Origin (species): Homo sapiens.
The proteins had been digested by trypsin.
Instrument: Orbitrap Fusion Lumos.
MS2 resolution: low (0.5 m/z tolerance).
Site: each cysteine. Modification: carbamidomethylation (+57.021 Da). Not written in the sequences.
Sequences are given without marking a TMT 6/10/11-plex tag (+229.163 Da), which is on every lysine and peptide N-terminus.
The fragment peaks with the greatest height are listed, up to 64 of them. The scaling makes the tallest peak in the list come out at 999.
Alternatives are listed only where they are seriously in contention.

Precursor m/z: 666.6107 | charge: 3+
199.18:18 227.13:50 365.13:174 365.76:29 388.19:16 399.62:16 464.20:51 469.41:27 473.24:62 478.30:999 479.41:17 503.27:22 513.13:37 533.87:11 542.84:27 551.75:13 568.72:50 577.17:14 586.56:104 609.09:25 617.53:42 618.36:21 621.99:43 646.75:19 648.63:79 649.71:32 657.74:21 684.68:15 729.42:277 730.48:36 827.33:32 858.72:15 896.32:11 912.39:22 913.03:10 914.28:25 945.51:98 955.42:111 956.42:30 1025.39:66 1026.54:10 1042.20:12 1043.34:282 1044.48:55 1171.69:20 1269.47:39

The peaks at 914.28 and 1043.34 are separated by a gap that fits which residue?
Gap: 129.06 | Match: glutamate (E) | Residue mass: 129.04

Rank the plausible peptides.
AEDS[Phospho]DSEPEPEDNVR
Assignment confidence: 90%
Alternatives: AEDSDS[Phospho]EPEPEDNVR 10%
Positional isomers that this scan does not fully resolve.

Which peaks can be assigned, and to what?
y6(2+) or b5-H3PO4(2+): 365.13
y3: 388.19
y8-H2O(2+): 469.41
b7-H3PO4(2+): 473.24
y8(2+): 478.30
y4: 503.27
b7-H2O(2+): 513.13
y9(2+): 542.84
y10(2+) or b9-H3PO4(2+): 586.56
y6: 729.42
y6+i: 730.48
b5: 827.33
b14(2+): 912.39
b6: 914.28
b7-H3PO4: 945.51
y8: 955.42
y8+i: 956.42
b7-H2O: 1025.39
b7-H2O+i: 1026.54
b7: 1043.34
b7+i: 1044.48
b9: 1269.47

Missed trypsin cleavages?
It has none.